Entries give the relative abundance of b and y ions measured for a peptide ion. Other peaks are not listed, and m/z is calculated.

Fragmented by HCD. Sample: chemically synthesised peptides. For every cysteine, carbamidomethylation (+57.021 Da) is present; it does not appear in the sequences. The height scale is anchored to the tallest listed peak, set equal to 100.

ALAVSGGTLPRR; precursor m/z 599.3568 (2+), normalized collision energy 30
175.1190	52	y1
185.1284	61	b2
256.1656	100	b3
355.2340	16	b4
378.7274	11	y7^2
422.2434	15	y8^2
428.2728	14	y3
442.2660	4	b5
471.7776	31	y9^2
507.2962	69	y10^2
541.3569	3	y4
563.8382	19	y11^2
699.4260	9	y6
756.4475	27	y7
843.4796	79	y8
942.5479	17	y9
1013.5851	14	y10
1023.5945	30	b11

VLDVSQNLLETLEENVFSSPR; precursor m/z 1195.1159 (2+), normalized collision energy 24
272.1717	27	y2
359.2037	28	y3
446.2358	41	y4
593.3042	72	y5
692.3726	26	y6
806.4155	31	y7
869.4727	41	b8
935.4581	27	y8
1064.5007	44	y9
1177.5848	50	y10
1278.6324	100	y11
1407.6750	95	y12
1520.7592	68	y13
1583.8163	27	b14
1633.8431	29	y14
1747.8861	33	y15

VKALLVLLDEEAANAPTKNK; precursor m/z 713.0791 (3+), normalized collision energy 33
147.1128	30	y1
228.1707	46	b2
261.1557	27	y2
294.1792	14	y5^2
299.2078	33	b3
329.6978	5	y6^2
389.2507	12	y3
412.2918	11	b4
422.2378	7	y8^2
457.7563	11	y9^2
490.2984	8	y4
525.3759	25	b5
586.7990	12	y11^2
587.3511	100	y5
624.4443	34	b6
644.3124	18	y12^2
658.3882	31	y6
700.8544	26	y13^2
737.5284	22	b7
757.3965	45	y14^2
772.4312	37	y7
806.9307	39	y15^2
843.4683	44	y8
850.6124	9	b8
863.4727	36	y16^2
914.5054	41	y9
920.0148	22	y17^2
955.5333	54	y18^2
1019.5807	7	y19^2
1043.5480	18	y10
1172.5906	16	y11
1287.6176	39	y12
1400.7015	22	y13
1513.7856	14	y14

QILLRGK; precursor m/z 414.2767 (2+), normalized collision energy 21
147.1128	8	y1
204.1343	4	y2
242.1499	37	b2
293.7054	14	y5^2
341.2239	30	b6^2
355.2340	4	b3
360.2354	10	y3
473.3195	27	y4
586.4035	100	y5

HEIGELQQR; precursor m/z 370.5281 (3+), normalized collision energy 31
175.1190	100	y1
267.1088	75	b2
303.1775	46	y2
380.1928	20	b3
431.2361	82	y3
437.2143	45	b4
566.2569	56	b5

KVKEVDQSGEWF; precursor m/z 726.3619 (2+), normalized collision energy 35
166.0863	66	y1
228.1707	24	b2
350.2054	2	b6^2
352.1656	84	y2
356.2656	16	b3
414.2347	3	b7^2
457.7507	2	b8^2
485.3082	15	b4
486.2614	5	b9^2
550.7828	17	b10^2
584.3766	29	b5
643.8224	12	b11^2
699.4036	35	b6
827.4622	23	b7
914.4942	13	b8
971.5156	18	b9
1100.5582	100	b10
1224.5531	3	y10
1286.6376	4	b11

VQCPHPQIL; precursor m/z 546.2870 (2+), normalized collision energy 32
132.1019	73	y1
228.1343	100	b2
245.1860	14	y2
373.2445	7	y3
388.1649	19	b3
424.1976	10	b7^2
470.2973	77	y4
496.7527	7	y8^2
607.3562	50	y5
622.2766	9	b5
704.4090	48	y6
847.3879	29	b7
864.4396	74	y7
960.4720	8	b8
992.4982	16	y8